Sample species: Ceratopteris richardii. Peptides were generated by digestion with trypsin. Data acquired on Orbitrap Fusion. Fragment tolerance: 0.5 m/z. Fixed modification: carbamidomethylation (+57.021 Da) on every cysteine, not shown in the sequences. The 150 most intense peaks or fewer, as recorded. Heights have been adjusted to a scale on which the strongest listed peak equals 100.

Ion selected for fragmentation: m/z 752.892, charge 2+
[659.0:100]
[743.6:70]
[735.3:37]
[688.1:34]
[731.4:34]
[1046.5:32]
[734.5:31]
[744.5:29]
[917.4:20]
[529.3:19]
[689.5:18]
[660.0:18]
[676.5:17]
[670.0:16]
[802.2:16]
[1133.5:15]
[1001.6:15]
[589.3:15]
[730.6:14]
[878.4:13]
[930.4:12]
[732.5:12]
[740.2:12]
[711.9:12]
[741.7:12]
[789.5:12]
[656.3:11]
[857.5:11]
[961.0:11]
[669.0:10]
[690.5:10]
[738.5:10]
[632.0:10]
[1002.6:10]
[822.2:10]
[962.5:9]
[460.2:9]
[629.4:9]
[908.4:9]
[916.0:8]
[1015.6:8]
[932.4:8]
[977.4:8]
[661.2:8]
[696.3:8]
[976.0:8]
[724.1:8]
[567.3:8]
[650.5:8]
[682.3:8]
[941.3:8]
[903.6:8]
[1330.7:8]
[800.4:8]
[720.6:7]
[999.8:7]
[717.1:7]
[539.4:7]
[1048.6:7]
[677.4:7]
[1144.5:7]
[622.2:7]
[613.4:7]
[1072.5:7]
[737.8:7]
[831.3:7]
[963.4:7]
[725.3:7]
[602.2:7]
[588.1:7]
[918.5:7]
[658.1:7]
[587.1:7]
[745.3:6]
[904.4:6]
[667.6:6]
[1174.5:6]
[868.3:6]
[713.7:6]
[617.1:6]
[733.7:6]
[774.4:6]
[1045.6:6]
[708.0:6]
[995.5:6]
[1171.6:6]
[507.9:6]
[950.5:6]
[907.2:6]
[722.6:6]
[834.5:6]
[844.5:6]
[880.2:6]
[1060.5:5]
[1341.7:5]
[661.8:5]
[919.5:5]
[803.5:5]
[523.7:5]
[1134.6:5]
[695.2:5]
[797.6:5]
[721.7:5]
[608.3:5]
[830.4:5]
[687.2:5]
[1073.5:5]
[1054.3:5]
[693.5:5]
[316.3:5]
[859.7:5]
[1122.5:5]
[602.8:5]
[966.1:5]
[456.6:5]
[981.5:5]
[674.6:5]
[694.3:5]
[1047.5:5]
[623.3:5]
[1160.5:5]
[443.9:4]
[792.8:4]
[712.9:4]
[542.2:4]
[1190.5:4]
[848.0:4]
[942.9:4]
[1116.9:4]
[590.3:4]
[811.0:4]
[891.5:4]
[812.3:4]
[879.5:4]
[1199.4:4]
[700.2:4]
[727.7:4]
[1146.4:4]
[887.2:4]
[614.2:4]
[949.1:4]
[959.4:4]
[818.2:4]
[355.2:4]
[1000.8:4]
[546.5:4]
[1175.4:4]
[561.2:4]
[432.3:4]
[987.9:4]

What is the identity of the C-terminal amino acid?
Arginine (R)

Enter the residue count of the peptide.
15 amino acid residues.

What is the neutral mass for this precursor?
Neutral mass = 2 × (m/z − 1.00728) = 1503.769 Da.

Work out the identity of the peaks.
y4	460.2
y5	589.3
y7	731.4
y8	802.2
y9	930.4
y10	1001.6
y11	1072.5
y13 2+	659.0
b8	774.4
b11	1045.6
b14	1330.7
precursor-H2O 2+	743.6
y5 iso1	590.3
y7 iso1	732.5
y10 iso1	1002.6
y11 iso1	1073.5

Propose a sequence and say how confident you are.
STPFAAQAAAETAIR
Confidence: 0.99